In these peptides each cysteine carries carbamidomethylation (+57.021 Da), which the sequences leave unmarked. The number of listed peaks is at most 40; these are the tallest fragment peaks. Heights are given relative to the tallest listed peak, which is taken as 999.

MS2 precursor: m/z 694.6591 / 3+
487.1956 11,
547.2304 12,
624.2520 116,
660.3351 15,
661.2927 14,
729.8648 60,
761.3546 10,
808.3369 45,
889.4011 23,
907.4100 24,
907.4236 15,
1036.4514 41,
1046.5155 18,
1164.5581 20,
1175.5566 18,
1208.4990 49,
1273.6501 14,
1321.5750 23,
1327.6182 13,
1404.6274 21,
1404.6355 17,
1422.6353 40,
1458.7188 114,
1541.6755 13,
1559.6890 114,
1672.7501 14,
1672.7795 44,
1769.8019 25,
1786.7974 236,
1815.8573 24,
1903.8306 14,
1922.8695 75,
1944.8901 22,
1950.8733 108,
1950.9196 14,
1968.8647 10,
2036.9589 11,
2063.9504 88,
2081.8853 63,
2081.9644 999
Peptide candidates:
1. HEYGHPSVEGDITHIDYL	0.99
PTMs: none | Molecular formula: C93H132N24O31 | Calculated mass: 2080.9490 Da | Mass error: +3.1 ppm | Backbone bonds with an ion: 14 of 17 | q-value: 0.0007 | Residues whose order the peaks leave open: Y3-G4, P6-S7, D16-Y17
Ions assigned: 487.1956: b4, 547.2304: b10++, 624.2520: b5, 660.3351: y5, 661.2927: b12++, 729.8648: y13++, 808.3369: b7, 889.4011: b8-H2O, 907.4100: b8, 1036.4514: b9, 1046.5155: y9, 1175.5566: y10, 1208.4990: b11, 1321.5750: b12, 1404.6274: b13-H2O, 1422.6353: b13, 1458.7188: y13, 1541.6755: b14-H2O, 1559.6890: b14, 1672.7795: b15, 1769.8019: b16-H2O, 1815.8573: y16, 1922.8695: a17, 1944.8901: y17, 1950.8733: b17, 2081.9644: prec

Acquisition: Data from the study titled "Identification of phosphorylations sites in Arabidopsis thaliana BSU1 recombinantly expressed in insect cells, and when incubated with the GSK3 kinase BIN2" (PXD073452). In terms of species, the sample is from Arabidopsis thaliana. Proteolysis was carried out with chymotrypsin.